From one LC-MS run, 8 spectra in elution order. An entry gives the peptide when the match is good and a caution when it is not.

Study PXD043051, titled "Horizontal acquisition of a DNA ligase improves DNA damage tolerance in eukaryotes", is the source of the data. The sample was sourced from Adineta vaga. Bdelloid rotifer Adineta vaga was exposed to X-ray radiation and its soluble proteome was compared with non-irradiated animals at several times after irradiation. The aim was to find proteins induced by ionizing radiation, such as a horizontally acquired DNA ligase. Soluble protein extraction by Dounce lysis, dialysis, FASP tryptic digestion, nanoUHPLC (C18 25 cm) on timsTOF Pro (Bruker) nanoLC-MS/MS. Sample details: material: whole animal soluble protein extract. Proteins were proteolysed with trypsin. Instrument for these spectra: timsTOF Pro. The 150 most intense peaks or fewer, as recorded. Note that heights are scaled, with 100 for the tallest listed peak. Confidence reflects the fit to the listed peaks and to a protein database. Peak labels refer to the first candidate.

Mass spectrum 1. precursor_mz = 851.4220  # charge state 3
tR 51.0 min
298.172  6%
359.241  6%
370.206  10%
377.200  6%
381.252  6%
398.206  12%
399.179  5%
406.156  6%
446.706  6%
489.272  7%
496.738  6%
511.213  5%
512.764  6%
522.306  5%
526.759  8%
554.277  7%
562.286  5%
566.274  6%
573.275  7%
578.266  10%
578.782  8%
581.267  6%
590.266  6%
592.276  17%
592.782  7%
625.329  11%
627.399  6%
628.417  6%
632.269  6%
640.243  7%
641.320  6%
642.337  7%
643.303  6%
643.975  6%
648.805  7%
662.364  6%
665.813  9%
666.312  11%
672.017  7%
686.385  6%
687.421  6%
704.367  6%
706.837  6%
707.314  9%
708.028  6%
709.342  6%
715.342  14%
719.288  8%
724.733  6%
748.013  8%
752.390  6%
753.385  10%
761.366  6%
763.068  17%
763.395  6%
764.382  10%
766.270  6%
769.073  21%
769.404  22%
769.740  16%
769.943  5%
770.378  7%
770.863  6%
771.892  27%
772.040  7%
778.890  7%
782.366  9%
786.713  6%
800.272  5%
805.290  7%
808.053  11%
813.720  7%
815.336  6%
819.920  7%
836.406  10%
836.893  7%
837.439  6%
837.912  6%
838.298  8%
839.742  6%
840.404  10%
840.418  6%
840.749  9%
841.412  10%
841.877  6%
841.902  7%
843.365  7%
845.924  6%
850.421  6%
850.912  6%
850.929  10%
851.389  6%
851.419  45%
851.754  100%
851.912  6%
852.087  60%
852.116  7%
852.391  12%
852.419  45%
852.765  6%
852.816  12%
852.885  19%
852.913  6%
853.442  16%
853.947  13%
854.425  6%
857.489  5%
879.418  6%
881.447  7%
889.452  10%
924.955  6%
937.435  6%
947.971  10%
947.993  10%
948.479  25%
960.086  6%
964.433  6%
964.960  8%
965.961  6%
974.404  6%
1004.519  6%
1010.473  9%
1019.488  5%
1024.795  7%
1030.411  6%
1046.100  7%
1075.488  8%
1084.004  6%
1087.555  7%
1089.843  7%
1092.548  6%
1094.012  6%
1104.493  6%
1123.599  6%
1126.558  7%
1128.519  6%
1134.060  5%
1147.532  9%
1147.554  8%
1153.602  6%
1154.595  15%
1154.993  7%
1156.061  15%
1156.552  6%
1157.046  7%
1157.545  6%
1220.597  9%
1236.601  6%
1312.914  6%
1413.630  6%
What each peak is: b3 (370.206), y5^2 (377.200), y7-H2O^2 (496.738), b8^2 (526.759), y8^2 (562.286), b9^2 (592.276), b9^2 M+1 (592.782), b10^2 (665.813), b10^2 M+1 (666.312), b11-NH3^2 (706.837), b11^2 (715.342), y5 (753.385), b6-NH3 (761.366), b12^2 (771.892), y18^3 (813.720), b13^2 (836.406), prec^3 (851.419), prec^3 M+1 (851.754), prec^3 M+2 (852.087), prec^3 M+3 (852.419), y13-NH3^2 (879.418), y6 (881.447), b15^2 (964.960), y7 (1010.473), y17-NH3^2 (1147.532), y17^2 (1156.061)
Best hit: LQQFFNHHMFVLEQEEYK[Carbamidomethyl]K
Reliability: 60%
Other possibilities: LQQFFNHHMFVLEQEEYKK[Carbamidomethyl] (confidence 5%); LQQFFNHHMFVLEQEE[Carbamidomethyl]YKK (confidence 5%)

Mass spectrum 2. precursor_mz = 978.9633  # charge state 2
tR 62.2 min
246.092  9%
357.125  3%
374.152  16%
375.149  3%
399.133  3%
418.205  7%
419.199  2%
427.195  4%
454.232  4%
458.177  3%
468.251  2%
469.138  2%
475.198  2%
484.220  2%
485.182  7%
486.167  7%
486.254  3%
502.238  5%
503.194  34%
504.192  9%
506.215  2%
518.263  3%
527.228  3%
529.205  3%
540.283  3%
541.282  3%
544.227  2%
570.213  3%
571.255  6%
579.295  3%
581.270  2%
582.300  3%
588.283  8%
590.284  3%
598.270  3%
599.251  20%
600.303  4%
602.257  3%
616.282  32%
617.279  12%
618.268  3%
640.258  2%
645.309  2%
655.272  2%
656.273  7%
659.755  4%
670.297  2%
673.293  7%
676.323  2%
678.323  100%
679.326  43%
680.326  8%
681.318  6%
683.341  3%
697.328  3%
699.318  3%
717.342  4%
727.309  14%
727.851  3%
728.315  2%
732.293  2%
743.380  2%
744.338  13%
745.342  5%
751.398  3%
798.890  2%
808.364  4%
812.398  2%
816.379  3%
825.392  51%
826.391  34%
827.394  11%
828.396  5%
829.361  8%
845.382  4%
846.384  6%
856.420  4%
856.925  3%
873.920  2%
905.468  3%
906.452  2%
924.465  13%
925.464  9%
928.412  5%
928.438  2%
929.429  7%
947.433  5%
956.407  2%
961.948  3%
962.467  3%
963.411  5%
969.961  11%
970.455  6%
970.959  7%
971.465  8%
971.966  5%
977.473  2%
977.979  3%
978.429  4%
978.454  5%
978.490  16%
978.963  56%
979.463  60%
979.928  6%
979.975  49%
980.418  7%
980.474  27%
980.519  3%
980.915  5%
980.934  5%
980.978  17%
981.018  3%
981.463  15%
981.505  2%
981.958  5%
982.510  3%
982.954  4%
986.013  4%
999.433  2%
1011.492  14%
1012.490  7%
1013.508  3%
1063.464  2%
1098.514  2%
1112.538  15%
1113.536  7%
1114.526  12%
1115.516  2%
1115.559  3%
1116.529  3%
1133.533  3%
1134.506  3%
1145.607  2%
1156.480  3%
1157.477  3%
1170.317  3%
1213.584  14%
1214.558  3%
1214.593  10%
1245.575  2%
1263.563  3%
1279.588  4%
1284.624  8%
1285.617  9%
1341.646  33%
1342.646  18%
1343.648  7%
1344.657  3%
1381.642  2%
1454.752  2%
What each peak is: b2 (246.092), b4-NH3 (357.125), b4 (374.152), y3 (418.205), a5 (475.198), b5-H2O (485.182), b5-NH3 (486.167), b5 (503.194), y4 (581.270), a6 (588.283), b6-H2O (598.270), b6-NH3 (599.251), b6 (616.282), a7 (645.309), b7-NH3 (656.273), b7 (673.293), y5 (678.323), y5 M+1 (679.326), y5 M+2 (680.326), b8-NH3 (727.309), b8-NH3 M+1 (728.315), b8 (744.338), b8 M+1 (745.342), y6-NH3 (808.364), y6 (825.392), y6 M+1 (826.391), y6 M+2 (827.394), y6 M+3 (828.396), b9 (845.382), y16^2 (856.420), y16^2 M+1 (856.925), y7-H2O (906.452), y7 (924.465), y7 M+1 (925.464), b10-H2O (928.412), prec-H2O^2 (969.961), prec-H2O^2 M+1 (970.455), prec-H2O^2 M+2 (970.959), prec-H2O^2 M+3 (971.465), prec^2 (978.963), prec^2 M+1 (979.463), y8 (1011.492), y8 M+1 (1012.490), y9 (1112.538), y9 M+1 (1113.536), b12-H2O (1114.526), b12-NH3 (1115.516), y10 (1213.584), y10 M+1 (1214.593), b13 (1279.588), y11 (1284.624), y11 M+1 (1285.617), y12 (1341.646), y12 M+1 (1342.646), y12 M+2 (1343.648), y12 M+3 (1344.657), y13 (1454.752)
Best hit: NMGAEIGATTSVFPYNER
Reliability: 99%
Precursor error: +3.7 ppm; Bonds covered: 13 of 17; Peptide ends: one end was not made by the enzyme; Order not shown by the fragments: N1-M2, G3-A4, N16-R18

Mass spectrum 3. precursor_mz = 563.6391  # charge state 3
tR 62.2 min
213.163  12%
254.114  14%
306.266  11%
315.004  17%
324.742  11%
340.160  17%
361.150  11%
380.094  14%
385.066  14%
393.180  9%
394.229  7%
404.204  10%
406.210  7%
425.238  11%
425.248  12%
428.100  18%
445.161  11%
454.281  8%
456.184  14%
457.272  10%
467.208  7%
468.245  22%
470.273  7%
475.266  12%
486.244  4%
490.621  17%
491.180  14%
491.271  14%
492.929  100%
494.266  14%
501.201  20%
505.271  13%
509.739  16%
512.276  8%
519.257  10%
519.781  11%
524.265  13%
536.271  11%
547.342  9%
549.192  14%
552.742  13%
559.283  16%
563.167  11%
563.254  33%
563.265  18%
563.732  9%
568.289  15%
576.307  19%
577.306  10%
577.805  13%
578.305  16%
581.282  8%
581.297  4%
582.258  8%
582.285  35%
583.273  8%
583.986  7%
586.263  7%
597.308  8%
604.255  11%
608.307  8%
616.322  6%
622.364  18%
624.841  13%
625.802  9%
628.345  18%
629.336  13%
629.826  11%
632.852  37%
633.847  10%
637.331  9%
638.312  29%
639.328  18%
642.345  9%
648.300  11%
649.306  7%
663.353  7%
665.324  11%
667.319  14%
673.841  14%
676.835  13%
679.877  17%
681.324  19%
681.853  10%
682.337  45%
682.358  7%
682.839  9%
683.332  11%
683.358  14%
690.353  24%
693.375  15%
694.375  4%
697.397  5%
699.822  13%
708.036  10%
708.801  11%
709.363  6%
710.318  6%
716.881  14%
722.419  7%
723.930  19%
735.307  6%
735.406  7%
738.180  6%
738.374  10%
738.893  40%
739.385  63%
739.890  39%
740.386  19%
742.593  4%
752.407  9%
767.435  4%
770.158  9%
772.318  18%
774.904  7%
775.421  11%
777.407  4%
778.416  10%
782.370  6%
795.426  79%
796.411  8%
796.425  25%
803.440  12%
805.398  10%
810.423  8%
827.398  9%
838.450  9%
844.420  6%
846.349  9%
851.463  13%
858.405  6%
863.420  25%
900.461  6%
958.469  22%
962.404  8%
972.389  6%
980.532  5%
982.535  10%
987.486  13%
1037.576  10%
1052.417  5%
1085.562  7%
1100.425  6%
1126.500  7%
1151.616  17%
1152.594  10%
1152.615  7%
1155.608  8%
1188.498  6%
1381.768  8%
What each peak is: b2 (213.163), b4 (425.238), internal-LNGK[Carbamidomethyl] (470.273), y13^3 (492.929), y4 (524.265), y10^2 (576.307), y5 (581.282), y11^2 (632.852), y6-NH3 (665.324), y12-NH3^2 (681.853), y6 (682.337), internal-PDLNGK[Carbamidomethyl] (682.358), y12^2 (690.353), y13^2 (738.893), y7-H2O (777.407), y7 (795.426), y7 M+1 (796.425), y8 (980.532), y9 (1037.576), y10 (1151.616), y10 M+1 (1152.615)
Best hit: VIPDLNGK[Carbamidomethyl]LTGMAFR
Reliability: 40%

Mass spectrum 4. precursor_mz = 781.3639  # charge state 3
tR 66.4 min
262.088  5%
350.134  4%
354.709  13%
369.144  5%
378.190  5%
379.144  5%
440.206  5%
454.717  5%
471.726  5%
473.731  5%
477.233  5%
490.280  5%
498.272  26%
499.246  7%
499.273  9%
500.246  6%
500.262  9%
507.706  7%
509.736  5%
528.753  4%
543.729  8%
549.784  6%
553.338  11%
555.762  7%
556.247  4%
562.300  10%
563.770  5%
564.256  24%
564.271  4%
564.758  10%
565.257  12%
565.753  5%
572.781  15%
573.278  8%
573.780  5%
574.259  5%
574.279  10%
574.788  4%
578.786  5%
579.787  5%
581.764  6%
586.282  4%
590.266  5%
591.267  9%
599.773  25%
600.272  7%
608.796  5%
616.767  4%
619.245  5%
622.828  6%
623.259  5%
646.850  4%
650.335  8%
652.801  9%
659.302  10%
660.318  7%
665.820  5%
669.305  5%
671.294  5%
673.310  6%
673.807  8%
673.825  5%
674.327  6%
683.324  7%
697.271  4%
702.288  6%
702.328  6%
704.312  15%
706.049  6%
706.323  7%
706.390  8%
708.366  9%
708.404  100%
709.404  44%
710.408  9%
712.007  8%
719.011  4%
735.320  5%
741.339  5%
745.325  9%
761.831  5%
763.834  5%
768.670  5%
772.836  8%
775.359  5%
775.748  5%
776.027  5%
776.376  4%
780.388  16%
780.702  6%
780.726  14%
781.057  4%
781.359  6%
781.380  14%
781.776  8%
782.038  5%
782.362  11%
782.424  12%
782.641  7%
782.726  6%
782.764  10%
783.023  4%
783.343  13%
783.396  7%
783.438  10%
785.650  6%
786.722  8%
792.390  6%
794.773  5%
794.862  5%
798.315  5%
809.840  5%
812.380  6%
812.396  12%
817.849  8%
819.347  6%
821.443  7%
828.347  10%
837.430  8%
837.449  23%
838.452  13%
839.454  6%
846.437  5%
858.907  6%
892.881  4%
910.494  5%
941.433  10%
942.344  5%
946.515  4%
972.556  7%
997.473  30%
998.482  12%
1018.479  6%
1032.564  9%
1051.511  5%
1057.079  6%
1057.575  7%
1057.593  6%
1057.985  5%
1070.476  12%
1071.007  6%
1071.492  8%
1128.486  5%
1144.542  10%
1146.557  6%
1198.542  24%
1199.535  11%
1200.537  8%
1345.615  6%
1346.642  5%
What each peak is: y7^2 (354.709), internal-AFC[Carbamidomethyl] (379.144), y5 (498.272), y9^2 (499.246), y5 M+1 (499.273), internal-PLSVGV (553.338), b5 (562.300), y10-H2O^2 (563.770), b10^2 (564.256), y10-H2O^2 M+1 (564.271), b10^2 M+1 (564.758), b10^2 M+2 (565.257), b10^2 M+3 (565.753), y10^2 (572.781), y10^2 M+1 (573.278), y10^2 M+2 (573.780), b11^2 (599.773), b11^2 M+1 (600.272), b12^2 (673.310), b12^2 M+1 (673.807), y7 (708.404), y7 M+1 (709.404), y7 M+2 (710.408), prec-H2O^3 (775.359), b7 (812.396), b14^2 (817.849), y8 (837.449), y8 M+1 (838.452), y8 M+2 (839.454), b8 (941.433), y9 (997.473), y9 M+1 (998.482), b9 (1070.476), y10 (1144.542), b11 (1198.542), b12 (1345.615)
Best hit: LPDHVSYEEGAFC[Carbamidomethyl]EPLSVGVH
Reliability: 99%
Precursor error: +0.6 ppm; Bonds covered: 10 of 20; Peptide ends: one end was not made by the enzyme; Order not shown by the fragments: L1-V5, S6-Y7, P15-L16, S17-H21

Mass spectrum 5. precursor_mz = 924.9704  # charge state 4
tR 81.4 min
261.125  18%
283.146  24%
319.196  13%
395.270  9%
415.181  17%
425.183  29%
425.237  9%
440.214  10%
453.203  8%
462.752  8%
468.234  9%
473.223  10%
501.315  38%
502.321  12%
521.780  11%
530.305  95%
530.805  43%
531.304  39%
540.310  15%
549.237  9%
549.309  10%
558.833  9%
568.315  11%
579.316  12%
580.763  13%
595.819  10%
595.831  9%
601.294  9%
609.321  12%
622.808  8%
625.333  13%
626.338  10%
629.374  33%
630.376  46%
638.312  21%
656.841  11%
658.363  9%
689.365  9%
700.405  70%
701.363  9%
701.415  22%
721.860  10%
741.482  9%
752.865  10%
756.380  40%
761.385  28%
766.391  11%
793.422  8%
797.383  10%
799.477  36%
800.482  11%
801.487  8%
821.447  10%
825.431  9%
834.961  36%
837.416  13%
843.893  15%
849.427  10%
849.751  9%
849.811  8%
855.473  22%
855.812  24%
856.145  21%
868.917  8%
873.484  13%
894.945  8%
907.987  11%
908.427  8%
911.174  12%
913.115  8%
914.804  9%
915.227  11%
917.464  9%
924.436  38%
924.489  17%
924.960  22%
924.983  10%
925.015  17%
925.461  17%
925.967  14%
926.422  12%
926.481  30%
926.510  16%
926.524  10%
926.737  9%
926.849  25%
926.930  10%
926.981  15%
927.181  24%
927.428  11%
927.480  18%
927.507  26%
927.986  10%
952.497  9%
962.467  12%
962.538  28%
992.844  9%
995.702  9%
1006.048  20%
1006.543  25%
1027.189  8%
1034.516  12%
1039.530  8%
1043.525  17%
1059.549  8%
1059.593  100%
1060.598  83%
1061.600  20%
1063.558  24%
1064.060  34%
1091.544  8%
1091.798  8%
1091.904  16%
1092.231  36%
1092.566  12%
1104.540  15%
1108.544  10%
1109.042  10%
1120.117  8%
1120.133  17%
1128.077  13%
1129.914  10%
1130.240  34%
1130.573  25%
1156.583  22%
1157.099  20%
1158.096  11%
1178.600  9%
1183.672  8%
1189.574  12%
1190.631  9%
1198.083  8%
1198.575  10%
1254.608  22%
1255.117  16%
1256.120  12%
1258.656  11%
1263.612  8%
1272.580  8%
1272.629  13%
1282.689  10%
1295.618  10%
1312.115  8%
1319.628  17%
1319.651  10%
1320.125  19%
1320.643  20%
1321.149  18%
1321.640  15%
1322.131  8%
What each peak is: internal-PY (261.125), a2 (283.146), internal-IGED (415.181), b3 (425.183), internal-PNN[Deamidated]L (440.214), y5 (501.315), y5 M+1 (502.321), y10-NH3^2 (521.780), y10^2 (530.305), y10^2 M+1 (530.805), y10^2 M+2 (531.304), y11^2 (595.819), y6 (629.374), y7 (700.405), y13-NH3^2 (701.363), b14^2 (721.860), y8 (799.477), y8 M+1 (800.482), y8 M+2 (801.487), b16^2 (843.893), y17^2 (907.987), y9 (962.538), y19^2 (1006.048), y19^2 M+1 (1006.543), b20^2 (1034.516), y10 (1059.593), y10 M+1 (1060.598), y10 M+2 (1061.600), y20^2 (1063.558), y20^2 M+1 (1064.060), y32^3 (1091.544), y21^2 (1128.077), y22^2 (1156.583), y34^3 (1178.600), y11 (1190.631), b12-H2O (1254.608), b12 (1272.580), b25^2 (1319.628), b25^2 M+1 (1320.125)
Best hit: YFNPVGAHESGLIGEDPVGKPNN[Deamidated]LMPYVAQVAVGR
Reliability: 50%
Other possibilities: YFNPVGAHESGLIGEDPVGKPN[Deamidated]NLMPYVAQVAVGR (confidence 35%)

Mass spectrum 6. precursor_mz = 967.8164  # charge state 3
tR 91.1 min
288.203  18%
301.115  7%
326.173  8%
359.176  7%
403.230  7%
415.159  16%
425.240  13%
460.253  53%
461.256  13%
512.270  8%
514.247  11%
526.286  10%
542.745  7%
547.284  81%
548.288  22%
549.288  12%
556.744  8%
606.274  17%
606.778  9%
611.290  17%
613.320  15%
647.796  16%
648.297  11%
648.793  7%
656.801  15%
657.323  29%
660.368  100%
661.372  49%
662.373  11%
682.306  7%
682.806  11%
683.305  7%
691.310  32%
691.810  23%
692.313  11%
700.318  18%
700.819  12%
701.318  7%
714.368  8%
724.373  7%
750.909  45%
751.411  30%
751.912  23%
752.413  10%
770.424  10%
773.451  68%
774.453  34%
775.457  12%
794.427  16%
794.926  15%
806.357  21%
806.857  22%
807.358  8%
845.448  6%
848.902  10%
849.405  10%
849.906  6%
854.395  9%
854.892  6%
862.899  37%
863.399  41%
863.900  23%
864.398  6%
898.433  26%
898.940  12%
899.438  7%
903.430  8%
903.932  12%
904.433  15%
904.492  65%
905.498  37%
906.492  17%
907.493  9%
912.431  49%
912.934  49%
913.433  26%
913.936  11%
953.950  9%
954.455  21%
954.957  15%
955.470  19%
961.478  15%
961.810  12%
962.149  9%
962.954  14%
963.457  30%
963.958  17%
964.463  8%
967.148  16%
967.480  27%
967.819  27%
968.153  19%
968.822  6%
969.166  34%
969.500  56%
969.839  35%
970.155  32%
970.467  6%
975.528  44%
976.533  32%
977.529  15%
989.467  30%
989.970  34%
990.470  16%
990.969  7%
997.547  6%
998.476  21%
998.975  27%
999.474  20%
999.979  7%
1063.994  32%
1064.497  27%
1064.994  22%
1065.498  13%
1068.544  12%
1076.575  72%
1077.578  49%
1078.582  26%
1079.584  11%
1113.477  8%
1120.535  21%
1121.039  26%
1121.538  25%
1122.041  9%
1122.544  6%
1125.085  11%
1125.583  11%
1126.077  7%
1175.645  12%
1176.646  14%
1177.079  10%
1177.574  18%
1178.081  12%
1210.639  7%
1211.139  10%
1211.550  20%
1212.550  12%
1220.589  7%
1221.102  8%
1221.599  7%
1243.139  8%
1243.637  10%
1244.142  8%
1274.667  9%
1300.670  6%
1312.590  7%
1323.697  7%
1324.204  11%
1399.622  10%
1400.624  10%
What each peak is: y2 (288.203), b3 (301.115), internal-PDL (326.173), y3 (403.230), b4 (415.159), internal-PDLV (425.240), y4 (460.253), y4 M+1 (461.256), internal-PDLVT (526.286), y5 (547.284), y5 M+1 (548.288), y5 M+2 (549.288), b10^2 (556.744), b11^2 (606.274), b11^2 M+1 (606.778), b12-H2O^2 (647.796), b12-H2O^2 M+1 (648.297), b12-H2O^2 M+2 (648.793), b12^2 (656.801), y6 (660.368), y6 M+1 (661.372), y6 M+2 (662.373), b13-H2O^2 (691.310), b13-H2O^2 M+1 (691.810), b13-H2O^2 M+2 (692.313), b13^2 (700.318), b13^2 M+1 (700.819), b13^2 M+2 (701.318), b15^2 (806.357), b15^2 M+1 (806.857), b15^2 M+2 (807.358), b16-NH3^2 (854.395), b16-NH3^2 M+1 (854.892), b16^2 (862.899), b16^2 M+1 (863.399), b16^2 M+2 (863.900), b16^2 M+3 (864.398), b17-H2O^2 (903.430), b17-NH3^2 (903.932), b17-NH3^2 M+1 (904.433), b17^2 (912.431), b17^2 M+1 (912.934), b17^2 M+2 (913.433), b17^2 M+3 (913.936), b18-H2O^2 (953.950), b18-NH3^2 (954.455), b18-NH3^2 M+1 (954.957), b18^2 (962.954), b18^2 M+1 (963.457), b18^2 M+2 (963.958), b18^2 M+3 (964.463), b19-H2O^2 (989.467), b19-H2O^2 M+1 (989.970), b19-H2O^2 M+2 (990.470), b19-H2O^2 M+3 (990.969), b19^2 (998.476), b19^2 M+1 (998.975), b19^2 M+2 (999.474), b19^2 M+3 (999.979), b11 (1211.550), b11 M+1 (1212.550), b12 (1312.590), b13 (1399.622), b13 M+1 (1400.624)
Best hit: NDANPQTH[Oxidation]AFVTSPDLVTAM[Oxidation]VLSGDLR
Reliability: 40%
Other possibilities: NDANP[Oxidation]QTHAFVTSPDLVTAM[Oxidation]VLSGDLR (confidence 35%)

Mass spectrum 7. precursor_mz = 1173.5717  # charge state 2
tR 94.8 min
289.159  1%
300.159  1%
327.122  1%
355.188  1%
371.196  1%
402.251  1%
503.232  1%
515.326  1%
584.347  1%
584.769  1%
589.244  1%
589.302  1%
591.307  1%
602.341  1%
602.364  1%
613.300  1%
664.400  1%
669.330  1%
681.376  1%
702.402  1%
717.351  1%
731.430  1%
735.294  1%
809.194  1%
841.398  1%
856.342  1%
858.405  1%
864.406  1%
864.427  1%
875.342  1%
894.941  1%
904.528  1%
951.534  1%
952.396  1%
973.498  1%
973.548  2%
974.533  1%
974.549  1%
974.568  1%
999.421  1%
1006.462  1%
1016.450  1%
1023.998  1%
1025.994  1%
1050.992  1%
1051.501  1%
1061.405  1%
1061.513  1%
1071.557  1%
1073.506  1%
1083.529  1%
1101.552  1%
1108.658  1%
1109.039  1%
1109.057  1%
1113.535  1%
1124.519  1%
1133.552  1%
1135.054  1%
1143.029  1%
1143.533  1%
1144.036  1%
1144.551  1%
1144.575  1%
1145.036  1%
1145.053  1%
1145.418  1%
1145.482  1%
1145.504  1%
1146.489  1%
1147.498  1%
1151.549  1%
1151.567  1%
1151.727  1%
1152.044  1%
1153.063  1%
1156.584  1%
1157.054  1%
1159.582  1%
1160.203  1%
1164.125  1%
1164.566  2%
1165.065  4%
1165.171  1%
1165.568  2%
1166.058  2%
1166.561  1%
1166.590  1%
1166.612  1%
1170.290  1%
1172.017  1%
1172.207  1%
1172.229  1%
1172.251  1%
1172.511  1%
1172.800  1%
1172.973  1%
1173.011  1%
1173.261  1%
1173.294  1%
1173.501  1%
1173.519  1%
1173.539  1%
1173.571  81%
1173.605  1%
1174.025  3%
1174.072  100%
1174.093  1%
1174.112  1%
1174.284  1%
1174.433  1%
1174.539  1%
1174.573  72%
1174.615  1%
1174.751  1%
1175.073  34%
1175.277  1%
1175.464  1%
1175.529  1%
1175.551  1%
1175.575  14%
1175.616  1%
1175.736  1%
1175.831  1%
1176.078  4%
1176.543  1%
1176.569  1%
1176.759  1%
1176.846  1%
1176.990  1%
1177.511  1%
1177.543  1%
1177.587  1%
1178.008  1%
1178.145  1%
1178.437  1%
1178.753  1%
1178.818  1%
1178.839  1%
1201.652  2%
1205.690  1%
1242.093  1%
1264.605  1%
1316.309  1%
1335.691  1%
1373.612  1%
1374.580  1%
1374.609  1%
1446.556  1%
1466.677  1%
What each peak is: y2 (289.159), b3 (300.159), b4 (371.196), y3 (402.251), y4 (515.326), y5-H2O (584.347), b6 (589.302), y5 (602.364), b7 (717.351), b8 (864.427), y9 (973.548), y9 M+1 (974.549), y19^2 (1023.998), y20-NH3^2 (1050.992), y20-NH3^2 M+1 (1051.501), y10-NH3 (1071.557), y21^2 (1109.057), b11 (1145.482), b11 M+1 (1146.489), b11 M+2 (1147.498), prec-H2O^2 (1164.566), prec-NH3^2 (1165.065), prec-NH3^2 M+1 (1165.568), prec^2 (1173.571), prec^2 M+1 (1174.072), y11 (1201.652), b13 (1373.612), b13 M+1 (1374.609)
Best hit: EVAAFAQFGSDLDAATQSLLNR plus a sodium ion in place of a proton (+21.982 Da), site not determined
Reliability: 90%

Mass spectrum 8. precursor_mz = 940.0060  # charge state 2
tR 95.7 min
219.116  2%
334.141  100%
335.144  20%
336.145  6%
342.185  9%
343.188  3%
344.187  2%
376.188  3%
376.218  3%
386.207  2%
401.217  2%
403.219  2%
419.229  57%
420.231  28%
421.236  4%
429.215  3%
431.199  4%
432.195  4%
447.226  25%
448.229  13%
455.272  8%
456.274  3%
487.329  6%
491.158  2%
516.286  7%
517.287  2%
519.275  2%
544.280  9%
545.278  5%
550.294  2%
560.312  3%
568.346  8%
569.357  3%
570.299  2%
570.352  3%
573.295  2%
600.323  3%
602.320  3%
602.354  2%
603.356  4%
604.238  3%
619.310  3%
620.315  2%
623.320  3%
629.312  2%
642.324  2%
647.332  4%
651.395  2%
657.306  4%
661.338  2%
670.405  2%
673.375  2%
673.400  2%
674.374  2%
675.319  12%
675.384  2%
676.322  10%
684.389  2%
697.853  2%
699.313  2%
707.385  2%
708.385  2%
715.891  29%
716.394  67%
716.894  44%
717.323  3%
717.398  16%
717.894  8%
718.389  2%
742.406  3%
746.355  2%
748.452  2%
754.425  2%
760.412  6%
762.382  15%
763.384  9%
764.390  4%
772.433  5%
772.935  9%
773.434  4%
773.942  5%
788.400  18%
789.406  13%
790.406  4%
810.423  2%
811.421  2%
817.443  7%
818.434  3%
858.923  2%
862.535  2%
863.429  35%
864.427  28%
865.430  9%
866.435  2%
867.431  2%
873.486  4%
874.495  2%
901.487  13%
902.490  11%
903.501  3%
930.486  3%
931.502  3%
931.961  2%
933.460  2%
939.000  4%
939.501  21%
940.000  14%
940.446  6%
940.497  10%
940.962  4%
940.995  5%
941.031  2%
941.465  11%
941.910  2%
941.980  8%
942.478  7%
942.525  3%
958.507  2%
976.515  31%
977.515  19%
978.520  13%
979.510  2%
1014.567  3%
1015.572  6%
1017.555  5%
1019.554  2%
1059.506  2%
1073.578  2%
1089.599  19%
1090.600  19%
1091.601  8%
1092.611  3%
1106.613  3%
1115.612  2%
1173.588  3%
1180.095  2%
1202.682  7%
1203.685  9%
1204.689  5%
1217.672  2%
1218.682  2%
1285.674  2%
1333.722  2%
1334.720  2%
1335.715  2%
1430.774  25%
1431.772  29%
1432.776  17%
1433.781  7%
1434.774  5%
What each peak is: b2 (219.116), b3 (334.141), b3 M+1 (335.144), b3 M+2 (336.145), internal-TEI (344.187), a4 (419.229), a4 M+1 (420.231), a4 M+2 (421.236), b4-H2O (429.215), b4 (447.226), b4 M+1 (448.229), y4 (519.275), b6 (619.310), b6 M+1 (620.315), y5 (647.332), y13-H2O^2 (707.385), y13^2 (716.394), y13^2 M+1 (716.894), y13^2 M+2 (717.398), y13^2 M+3 (717.894), y6 (760.412), y14^2 (772.935), y14^2 M+1 (773.434), y14^2 M+2 (773.942), y7 (817.443), prec-H2O^2 (930.486), prec^2 (939.501), prec^2 M+1 (940.000), prec^2 M+2 (940.497), prec^2 M+3 (940.995), y9 (1017.555), b14 (1430.774), y13 (1431.772), y13 M+1 (1432.776), y13 M+2 (1433.781), y13 M+3 (1434.774)
Best hit: FADLATEISIGLQAC[Carbamidomethyl]LR picked at isotope +1
Reliability: 70%